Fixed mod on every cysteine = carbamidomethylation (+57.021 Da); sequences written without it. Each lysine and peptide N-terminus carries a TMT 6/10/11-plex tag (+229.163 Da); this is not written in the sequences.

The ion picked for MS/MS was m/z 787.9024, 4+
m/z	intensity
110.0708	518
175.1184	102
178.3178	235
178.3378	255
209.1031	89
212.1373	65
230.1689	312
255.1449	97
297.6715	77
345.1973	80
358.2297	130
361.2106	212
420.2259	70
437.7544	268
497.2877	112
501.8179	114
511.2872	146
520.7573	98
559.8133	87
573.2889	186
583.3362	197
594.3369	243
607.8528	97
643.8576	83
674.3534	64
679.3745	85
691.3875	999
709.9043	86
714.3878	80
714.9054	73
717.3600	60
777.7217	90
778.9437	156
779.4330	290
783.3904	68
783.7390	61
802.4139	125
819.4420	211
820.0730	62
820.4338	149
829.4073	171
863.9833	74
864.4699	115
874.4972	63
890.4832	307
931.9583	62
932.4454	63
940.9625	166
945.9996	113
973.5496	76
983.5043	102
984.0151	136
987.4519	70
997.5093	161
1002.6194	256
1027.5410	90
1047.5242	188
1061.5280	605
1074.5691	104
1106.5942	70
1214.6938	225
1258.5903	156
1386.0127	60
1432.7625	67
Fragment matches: {"y1": 175.1184, "y4": 497.2877, "y5": 594.3369, "y5(2+)": 297.6715, "y6": 691.3875, "y7": 819.4420, "y8": 890.4832, "y9": 1027.5410, "y18(2+)": 945.9996, "b1": 358.2297, "b4": 583.3362, "b5": 714.3878, "b6": 829.4073, "b11": 1258.5903, "b18(2+)": 940.9625, "b19(2+)": 997.5093, "b20(2+)": 1061.5280, "b23(3+)": 820.0730, "y2-NH3": 255.1449, "y6-NH3": 674.3534, "y7-NH3": 802.4139, "b18-H2O(2+)": 931.9583, "b18-NH3(2+)": 932.4454, "precursor-H2O(4+)": 783.3904, "internal HA": 209.1031, "internal QPPP": 420.2259, "H immonium": 110.0708, "tag ion": 230.1689}
Match: QGPAMDGTAAEPRPGAGSLQHAQPPPQPR - 0.99
PTMs: only the fixed ones; Calculated monoisotopic mass: 3147.5835 Da; Error: -1.0 ppm; Bond coverage: 14 of 28; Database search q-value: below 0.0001; Measured neutral mass: 3147.580 Da; Order not shown by the fragments: G2-A4, G7-E11, P12-S18, P26-P28

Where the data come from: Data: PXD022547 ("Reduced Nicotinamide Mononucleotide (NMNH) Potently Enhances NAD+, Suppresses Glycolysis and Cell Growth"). In terms of species, the sample is from Homo sapiens. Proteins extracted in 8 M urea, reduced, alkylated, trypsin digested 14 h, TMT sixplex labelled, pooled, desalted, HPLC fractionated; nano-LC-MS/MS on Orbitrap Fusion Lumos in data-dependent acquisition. The proteins underwent trypsin digestion. Recorded with HCD fragmentation (instrument: Orbitrap Fusion Lumos).